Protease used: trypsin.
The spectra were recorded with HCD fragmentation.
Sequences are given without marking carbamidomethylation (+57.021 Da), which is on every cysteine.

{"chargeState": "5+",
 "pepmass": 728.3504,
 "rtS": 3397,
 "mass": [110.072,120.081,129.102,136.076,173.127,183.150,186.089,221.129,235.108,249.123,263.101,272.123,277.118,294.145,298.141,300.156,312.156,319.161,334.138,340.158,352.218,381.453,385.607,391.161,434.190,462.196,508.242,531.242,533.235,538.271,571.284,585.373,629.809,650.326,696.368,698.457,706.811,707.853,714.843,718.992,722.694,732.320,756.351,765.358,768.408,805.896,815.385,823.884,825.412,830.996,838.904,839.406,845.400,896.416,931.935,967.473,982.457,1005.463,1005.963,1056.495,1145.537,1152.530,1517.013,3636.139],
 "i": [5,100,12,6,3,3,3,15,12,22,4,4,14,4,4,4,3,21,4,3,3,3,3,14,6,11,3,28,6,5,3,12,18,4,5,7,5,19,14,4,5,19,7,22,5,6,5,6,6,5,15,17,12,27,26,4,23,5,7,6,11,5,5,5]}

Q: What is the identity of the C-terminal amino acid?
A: Lysine, i.e. K.

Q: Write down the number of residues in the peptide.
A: It contains 34 residues.

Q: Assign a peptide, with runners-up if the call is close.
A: FENAAAGNKPEAVEVTFADFDGVLYHISNPN(+0.98)GDK
Chance of being right: 0.99
Runners-up: none found

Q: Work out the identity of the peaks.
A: imm. H (110.072), imm. F (120.081), y1-H2O (129.102), imm. Y (136.076), internal-NA (186.089), internal-DF-CO (235.108), a2 (249.123), internal-DF (263.101), internal-DGV (272.123), b2 (277.118), internal-PEA (298.141), internal-EAV (300.156), y3 (319.161), internal-FAD (334.138), b3 (391.161), y4 (434.190), b4 (462.196), y5 (531.242), b5 (533.235), y11++ (629.809), b13++ (650.326), y13++ (707.853), b14++ (714.843), y7 (732.320), y14-H2O++ (756.351), y14++ (765.358), b16-H2O++ (805.896), y15++ (838.904), y15++ 13C (839.406), y8 (845.400), y16++ (896.416), y17++ (931.935), y9 (982.457), y18++ (1005.463), y18++ 13C (1005.963), y10 (1145.537)

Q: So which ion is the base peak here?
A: m/z 120.081 is due to imm. F, that is, the immonium ion of phenylalanine.

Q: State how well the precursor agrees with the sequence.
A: Compared with the calculated m/z (728.3475), the error amounts to +4.0 ppm.

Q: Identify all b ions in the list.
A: b2, b3, b4, b5, b13 and b14.